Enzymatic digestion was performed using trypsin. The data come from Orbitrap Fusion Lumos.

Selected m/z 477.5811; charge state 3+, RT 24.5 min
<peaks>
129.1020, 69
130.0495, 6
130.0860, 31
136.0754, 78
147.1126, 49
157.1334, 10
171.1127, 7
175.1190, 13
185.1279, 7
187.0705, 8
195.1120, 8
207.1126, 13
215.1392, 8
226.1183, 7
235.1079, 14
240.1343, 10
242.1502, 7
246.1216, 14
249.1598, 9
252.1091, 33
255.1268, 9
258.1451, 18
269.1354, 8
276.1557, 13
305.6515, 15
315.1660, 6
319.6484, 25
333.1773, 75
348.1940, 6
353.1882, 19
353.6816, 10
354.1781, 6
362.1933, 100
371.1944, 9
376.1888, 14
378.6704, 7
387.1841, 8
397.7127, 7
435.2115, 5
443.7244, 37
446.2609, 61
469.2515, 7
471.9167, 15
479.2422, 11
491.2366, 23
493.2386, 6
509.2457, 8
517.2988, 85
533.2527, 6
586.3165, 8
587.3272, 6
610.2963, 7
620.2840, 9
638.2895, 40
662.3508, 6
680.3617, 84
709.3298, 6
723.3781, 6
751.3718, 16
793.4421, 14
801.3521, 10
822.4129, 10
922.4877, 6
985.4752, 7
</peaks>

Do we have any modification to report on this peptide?
None to report.

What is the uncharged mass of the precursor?
Mass (neutral) 1429.721 Da, computed as (m/z − 1.00728) × 3.

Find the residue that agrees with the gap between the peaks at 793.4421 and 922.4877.
A residue mass of 129.0426, that of glutamate (E), matches the observed gap of 129.0456.

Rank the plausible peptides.
1) HNKEEIYAIGEK | 99%

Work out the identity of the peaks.
y1-H2O = 129.1020 | y1-NH3 = 130.0860 | imm. Y = 136.0754 | y1 = 147.1126 | internal AI-CO = 157.1334 | internal IG = 171.1127 | internal AI = 185.1279 | internal GE = 187.0705 | internal YA-CO = 207.1126 | internal YA = 235.1079 | internal AIG = 242.1502 | b4-H2O++ = 246.1216 | b2 = 252.1091 | b4++ = 255.1268 | y2-H2O = 258.1451 | y2 = 276.1557 | y3-H2O = 315.1660 | b5++ = 319.6484 | y3 = 333.1773 | internal IYA = 348.1940 | b3-H2O = 362.1933 | internal AIGE = 371.1944 | b6++ = 376.1888 | internal KEE = 387.1841 | y4 = 446.2609 | b4-H2O = 491.2366 | b8++ = 493.2386 | b4 = 509.2457 | y5 = 517.2988 | a5 = 610.2963 | b5-H2O = 620.2840 | b5 = 638.2895 | y6-H2O = 662.3508 | y6 = 680.3617 | a6 = 723.3781 | b6 = 751.3718 | y7 = 793.4421 | y8 = 922.4877 | b8 = 985.4752

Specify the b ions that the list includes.
b2, b4, b5, b6 and b8.

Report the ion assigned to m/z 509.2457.
The ion at m/z 509.2457 is b4, corresponding to the first 4 residues (HNKE), charge 1+.

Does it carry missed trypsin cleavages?
Yes, 1: after K3.